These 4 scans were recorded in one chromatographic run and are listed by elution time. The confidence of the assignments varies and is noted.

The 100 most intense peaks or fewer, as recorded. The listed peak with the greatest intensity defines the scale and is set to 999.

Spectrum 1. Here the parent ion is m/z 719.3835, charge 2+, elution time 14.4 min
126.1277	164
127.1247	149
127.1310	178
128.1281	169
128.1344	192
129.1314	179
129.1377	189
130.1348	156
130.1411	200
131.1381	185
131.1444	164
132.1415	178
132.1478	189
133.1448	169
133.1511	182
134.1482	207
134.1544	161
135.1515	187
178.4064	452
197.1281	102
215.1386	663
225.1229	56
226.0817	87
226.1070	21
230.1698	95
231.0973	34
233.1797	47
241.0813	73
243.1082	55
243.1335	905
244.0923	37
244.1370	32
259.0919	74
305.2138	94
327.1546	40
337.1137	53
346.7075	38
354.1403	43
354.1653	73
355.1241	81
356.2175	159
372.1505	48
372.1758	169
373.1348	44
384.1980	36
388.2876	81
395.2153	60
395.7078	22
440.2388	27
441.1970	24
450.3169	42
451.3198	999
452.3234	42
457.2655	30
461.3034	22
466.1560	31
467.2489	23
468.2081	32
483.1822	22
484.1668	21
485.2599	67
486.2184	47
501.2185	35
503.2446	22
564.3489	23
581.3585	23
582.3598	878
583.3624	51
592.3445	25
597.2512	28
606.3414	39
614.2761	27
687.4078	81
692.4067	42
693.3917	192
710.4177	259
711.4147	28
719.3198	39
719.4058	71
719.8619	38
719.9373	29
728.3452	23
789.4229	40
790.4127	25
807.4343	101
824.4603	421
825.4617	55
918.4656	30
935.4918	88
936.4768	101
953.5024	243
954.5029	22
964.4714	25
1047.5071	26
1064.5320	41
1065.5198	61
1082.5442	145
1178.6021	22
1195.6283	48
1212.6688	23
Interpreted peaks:
| m/z | ion |
|---|---|
| 126.1277 | reporter |
| 127.1247 | reporter |
| 127.1310 | reporter |
| 128.1281 | reporter |
| 128.1344 | reporter |
| 129.1314 | reporter |
| 129.1377 | reporter |
| 130.1348 | reporter |
| 130.1411 | reporter |
| 131.1381 | reporter |
| 131.1444 | reporter |
| 132.1415 | reporter |
| 132.1478 | reporter |
| 133.1448 | reporter |
| 133.1511 | reporter |
| 134.1482 | reporter |
| 134.1544 | reporter |
| 135.1515 | reporter |
| 215.1386 | a2 |
| 225.1229 | b2-H2O |
| 226.0817 | int EN-H2O |
| 231.0973 | int EE-CO |
| 241.0813 | int EE-H2O |
| 243.1082 | int NQ |
| 243.1335 | b2 |
| 244.0923 | int EN |
| 244.1370 | b2 M+1 |
| 259.0919 | int EE |
| 305.2138 | intact tag |
| 354.1403 | int ENQ-H2O |
| 354.1653 | int ELE-H2O |
| 355.1241 | int EEN-H2O |
| 356.2175 | b3 |
| 372.1505 | int ENQ |
| 372.1758 | int ELE |
| 373.1348 | int EEN |
| 451.3198 | y1 |
| 452.3234 | y1 M+1 |
| 457.2655 | a4 |
| 467.2489 | b4-H2O |
| 485.2599 | b4 |
| 486.2184 | int LEEN |
| 501.2185 | int ELEE |
| 564.3489 | y2-H2O |
| 582.3598 | y2 |
| 583.3624 | y2 M+1 |
| 692.4067 | y3-H2O |
| 693.3917 | y3-NH3 |
| 710.4177 | y3 |
| 711.4147 | y3 M+1 |
| 728.3452 | b6 |
| 807.4343 | y4-NH3 |
| 824.4603 | y4 |
| 825.4617 | y4 M+1 |
| 935.4918 | y5-H2O |
| 936.4768 | y5-NH3 |
| 953.5024 | y5 |
| 954.5029 | y5 M+1 |
| 1064.5320 | y6-H2O |
| 1065.5198 | y6-NH3 |
| 1082.5442 | y6 |
| 1178.6021 | y7-NH3 |
| 1195.6283 | y7 |
Candidate sequences: {"LELEENQMK[+304.2071]": "very high"}

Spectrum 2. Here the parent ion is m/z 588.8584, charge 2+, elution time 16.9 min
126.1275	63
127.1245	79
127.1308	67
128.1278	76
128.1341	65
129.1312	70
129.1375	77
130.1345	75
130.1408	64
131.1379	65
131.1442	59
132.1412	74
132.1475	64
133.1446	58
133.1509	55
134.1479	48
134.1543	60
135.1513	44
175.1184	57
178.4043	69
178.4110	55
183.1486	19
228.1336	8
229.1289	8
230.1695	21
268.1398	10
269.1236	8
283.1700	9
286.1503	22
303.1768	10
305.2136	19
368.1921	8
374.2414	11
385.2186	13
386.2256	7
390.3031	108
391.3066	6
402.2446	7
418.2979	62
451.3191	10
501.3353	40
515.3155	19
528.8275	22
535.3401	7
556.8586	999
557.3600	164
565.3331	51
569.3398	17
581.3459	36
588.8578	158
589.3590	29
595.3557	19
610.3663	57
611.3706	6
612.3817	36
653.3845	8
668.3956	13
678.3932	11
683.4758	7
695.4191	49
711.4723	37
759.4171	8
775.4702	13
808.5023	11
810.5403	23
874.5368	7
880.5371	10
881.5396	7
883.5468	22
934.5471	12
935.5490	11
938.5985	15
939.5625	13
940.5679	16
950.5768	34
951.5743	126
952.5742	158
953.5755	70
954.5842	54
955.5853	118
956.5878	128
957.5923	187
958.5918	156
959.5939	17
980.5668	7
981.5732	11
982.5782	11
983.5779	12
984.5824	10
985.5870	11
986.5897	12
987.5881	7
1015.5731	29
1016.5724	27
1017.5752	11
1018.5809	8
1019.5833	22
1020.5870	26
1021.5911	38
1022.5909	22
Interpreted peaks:
| m/z | ion |
|---|---|
| 126.1275 | reporter |
| 127.1245 | reporter |
| 127.1308 | reporter |
| 128.1278 | reporter |
| 128.1341 | reporter |
| 129.1312 | reporter |
| 129.1375 | reporter |
| 130.1345 | reporter |
| 130.1408 | reporter |
| 131.1379 | reporter |
| 131.1442 | reporter |
| 132.1412 | reporter |
| 132.1475 | reporter |
| 133.1446 | reporter |
| 133.1509 | reporter |
| 134.1479 | reporter |
| 134.1543 | reporter |
| 135.1513 | reporter |
| 175.1184 | y1 |
| 286.1503 | y2-NH3 |
| 303.1768 | y2 |
| 305.2136 | intact tag |
| 385.2186 | y3-NH3 |
| 386.2256 | y3-NH3 M+1 |
| 390.3031 | a1 |
| 391.3066 | a1 M+1 |
| 402.2446 | y3 |
| 418.2979 | b1 |
| 501.3353 | b2-CH4SO |
| 556.8586 | precursor-CH4SO++ |
| 557.3600 | precursor-CH4SO++ M+1 |
| 565.3331 | b2 |
| 588.8578 | precursor++ |
| 589.3590 | precursor++ M+1 |
| 595.3557 | y5-NH3 |
| 612.3817 | y5 |
| 695.4191 | y6-CH4SO |
| 711.4723 | b4-CH4SO |
| 759.4171 | y6 |
| 775.4702 | b4 |
| 810.5403 | b5-CH4SO |
| 874.5368 | b5 |
| 938.5985 | b6-CH4SO |
Candidate sequences: {"[+304.2071]-IM[+15.9949]PIVQR": "moderate"}

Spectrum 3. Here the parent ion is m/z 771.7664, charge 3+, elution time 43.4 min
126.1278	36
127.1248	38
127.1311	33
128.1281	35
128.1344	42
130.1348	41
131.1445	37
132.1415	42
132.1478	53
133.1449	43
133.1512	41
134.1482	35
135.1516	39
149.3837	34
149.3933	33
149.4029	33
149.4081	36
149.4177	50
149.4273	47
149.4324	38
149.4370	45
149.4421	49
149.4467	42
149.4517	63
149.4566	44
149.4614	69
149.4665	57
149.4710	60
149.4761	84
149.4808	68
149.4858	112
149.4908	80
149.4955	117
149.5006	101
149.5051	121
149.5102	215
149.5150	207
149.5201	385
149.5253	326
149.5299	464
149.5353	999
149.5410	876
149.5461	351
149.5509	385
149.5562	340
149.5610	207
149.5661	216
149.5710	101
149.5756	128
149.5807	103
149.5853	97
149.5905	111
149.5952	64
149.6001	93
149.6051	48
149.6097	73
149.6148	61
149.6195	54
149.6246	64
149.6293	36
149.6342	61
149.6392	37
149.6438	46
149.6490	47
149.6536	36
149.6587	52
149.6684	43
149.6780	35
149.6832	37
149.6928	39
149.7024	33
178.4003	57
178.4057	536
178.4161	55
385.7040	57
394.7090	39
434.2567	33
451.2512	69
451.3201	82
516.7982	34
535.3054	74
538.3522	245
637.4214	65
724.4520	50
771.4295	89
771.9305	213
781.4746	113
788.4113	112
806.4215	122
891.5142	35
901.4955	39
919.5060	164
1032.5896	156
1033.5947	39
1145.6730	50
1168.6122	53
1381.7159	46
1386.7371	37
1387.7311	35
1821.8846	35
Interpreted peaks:
| m/z | ion |
|---|---|
| 126.1278 | reporter |
| 127.1248 | reporter |
| 127.1311 | reporter |
| 128.1281 | reporter |
| 128.1344 | reporter |
| 130.1348 | reporter |
| 131.1445 | reporter |
| 132.1415 | reporter |
| 132.1478 | reporter |
| 133.1449 | reporter |
| 133.1512 | reporter |
| 134.1482 | reporter |
| 135.1516 | reporter |
| 434.2567 | b1 |
| 451.3201 | y1 |
| 535.3054 | b2 |
| 538.3522 | y2 |
| 637.4214 | y3 |
| 724.4520 | y4 |
| 781.4746 | y5 |
| 788.4113 | b5-H2O |
| 806.4215 | b5 |
| 891.5142 | y6-H2O |
| 901.4955 | b6-H2O |
| 919.5060 | b6 |
| 1032.5896 | b7 |
| 1033.5947 | b7 M+1 |
| 1145.6730 | b8 |
| 1168.6122 | y9 |
| 1386.7371 | b11-H2O |
| 1387.7311 | b11-H2O M+1 |
Candidate sequences: {"[+304.2071]-ETPSSILLGSN[+0.9840]QGSVSK[+304.2071]": "high"}

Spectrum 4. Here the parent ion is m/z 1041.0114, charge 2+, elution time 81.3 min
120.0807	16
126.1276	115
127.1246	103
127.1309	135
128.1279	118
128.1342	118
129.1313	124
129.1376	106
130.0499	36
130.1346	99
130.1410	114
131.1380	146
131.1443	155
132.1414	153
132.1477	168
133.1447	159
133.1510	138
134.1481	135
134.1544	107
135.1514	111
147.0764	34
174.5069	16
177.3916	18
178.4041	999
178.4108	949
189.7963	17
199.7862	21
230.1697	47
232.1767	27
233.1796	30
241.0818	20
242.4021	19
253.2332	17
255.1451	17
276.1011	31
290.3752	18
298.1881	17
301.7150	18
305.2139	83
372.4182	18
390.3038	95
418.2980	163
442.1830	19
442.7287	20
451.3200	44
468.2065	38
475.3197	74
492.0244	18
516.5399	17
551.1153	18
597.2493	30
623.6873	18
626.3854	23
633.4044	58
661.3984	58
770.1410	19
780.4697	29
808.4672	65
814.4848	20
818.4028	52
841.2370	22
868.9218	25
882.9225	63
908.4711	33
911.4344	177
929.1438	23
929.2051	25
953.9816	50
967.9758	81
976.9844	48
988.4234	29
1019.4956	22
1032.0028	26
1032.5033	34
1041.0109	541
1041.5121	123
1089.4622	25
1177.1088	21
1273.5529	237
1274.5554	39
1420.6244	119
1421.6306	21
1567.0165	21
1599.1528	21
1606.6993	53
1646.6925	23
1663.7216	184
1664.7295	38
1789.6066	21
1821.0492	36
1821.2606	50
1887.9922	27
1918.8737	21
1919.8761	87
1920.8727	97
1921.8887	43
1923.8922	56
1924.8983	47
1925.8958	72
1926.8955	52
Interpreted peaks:
| m/z | ion |
|---|---|
| 120.0807 | imm F |
| 126.1276 | reporter |
| 127.1246 | reporter |
| 127.1309 | reporter |
| 128.1279 | reporter |
| 128.1342 | reporter |
| 129.1313 | reporter |
| 129.1376 | reporter |
| 130.1346 | reporter |
| 130.1410 | reporter |
| 131.1380 | reporter |
| 131.1443 | reporter |
| 132.1414 | reporter |
| 132.1477 | reporter |
| 133.1447 | reporter |
| 133.1510 | reporter |
| 134.1481 | reporter |
| 134.1544 | reporter |
| 135.1514 | reporter |
| 147.0764 | y1 |
| 305.2139 | intact tag |
| 390.3038 | a1 |
| 418.2980 | b1 |
| 468.2065 | y4 |
| 475.3197 | b2 |
| 597.2493 | y5 |
| 633.4044 | a3 |
| 661.3984 | b3 |
| 780.4697 | a4 |
| 808.4672 | b4 |
| 988.4234 | y8 |
| 1032.0028 | precursor-H2O++ |
| 1032.5033 | precursor-H2O++ M+1 |
| 1041.0109 | precursor++ |
| 1041.5121 | precursor++ M+1 |
| 1089.4622 | y9 |
| 1273.5529 | y11 |
| 1274.5554 | y11 M+1 |
| 1420.6244 | y12 |
| 1421.6306 | y12 M+1 |
| 1606.6993 | y13 |
| 1646.6925 | y14-NH3 |
| 1663.7216 | y14 |
| 1664.7295 | y14 M+1 |
Candidate sequences: {"[+304.2071]-IGWFPSTYVEEEGIQ, carrying a sodium ion in place of a proton (+21.982 Da) at an undetermined site": "high"}

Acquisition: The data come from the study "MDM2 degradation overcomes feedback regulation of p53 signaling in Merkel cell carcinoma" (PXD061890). Biological source: Homo sapiens. Proteins were proteolysed with trypsin. These are HCD spectra acquired on Orbitrap Fusion Lumos.